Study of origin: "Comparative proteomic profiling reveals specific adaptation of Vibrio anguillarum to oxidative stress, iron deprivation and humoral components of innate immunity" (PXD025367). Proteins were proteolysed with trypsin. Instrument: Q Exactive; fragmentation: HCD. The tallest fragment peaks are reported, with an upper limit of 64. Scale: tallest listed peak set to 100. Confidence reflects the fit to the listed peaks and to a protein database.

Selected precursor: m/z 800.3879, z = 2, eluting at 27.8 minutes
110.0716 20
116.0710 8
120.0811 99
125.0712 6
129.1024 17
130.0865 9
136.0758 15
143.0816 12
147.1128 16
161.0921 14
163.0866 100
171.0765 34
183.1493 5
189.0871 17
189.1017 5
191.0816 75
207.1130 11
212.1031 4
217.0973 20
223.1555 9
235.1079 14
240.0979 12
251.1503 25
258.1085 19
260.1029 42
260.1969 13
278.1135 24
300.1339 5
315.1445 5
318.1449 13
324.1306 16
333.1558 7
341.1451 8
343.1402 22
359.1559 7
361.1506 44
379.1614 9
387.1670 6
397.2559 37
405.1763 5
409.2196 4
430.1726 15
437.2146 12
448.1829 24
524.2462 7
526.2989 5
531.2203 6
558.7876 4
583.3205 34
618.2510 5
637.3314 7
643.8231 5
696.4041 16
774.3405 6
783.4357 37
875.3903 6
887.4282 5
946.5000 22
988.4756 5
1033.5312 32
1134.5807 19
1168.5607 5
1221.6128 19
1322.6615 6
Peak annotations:
- a1+, 163.09
- imm. F, 120.08
- b1+, 191.08
- b3-H2O+, 361.15
- b2-H2O+, 260.10
- y3+, 397.26
- y7+, 783.44
- internal ST-H2O, 171.08
- y5+, 583.32
- y9+, 1033.53
- internal HL, 251.15
- b2+, 278.11
- b4-H2O+, 448.18
- y8+, 946.50
- imm. H, 110.07
- y10+, 1134.58
- y11+, 1221.61
- y1-H2O+, 129.10
- internal ST, 189.09
- y1+, 147.11
- y6+, 696.40
- internal GEH, 324.13
- imm. Y, 136.08
- internal ST-CO, 161.09
- y2+, 260.20
- internal LGEH, 437.21
- internal HL-CO, 223.16
- y1-NH3+, 130.09
- b3+, 379.16
- y12+, 1322.66
- y4+, 526.30
- y10-H2O++, 558.79
Assignment: (carb)-FSTSTSYSLGEHLK, 0.90
PTMs: carbamylation on the N-terminus
Elemental formula: C70H106N18O25
Calculated monoisotopic mass: 1598.7577 Da
Error: +2.2 ppm
Matched intensity: 76%
Bonds covered: 13 of 13
Residues the ladder does not order: none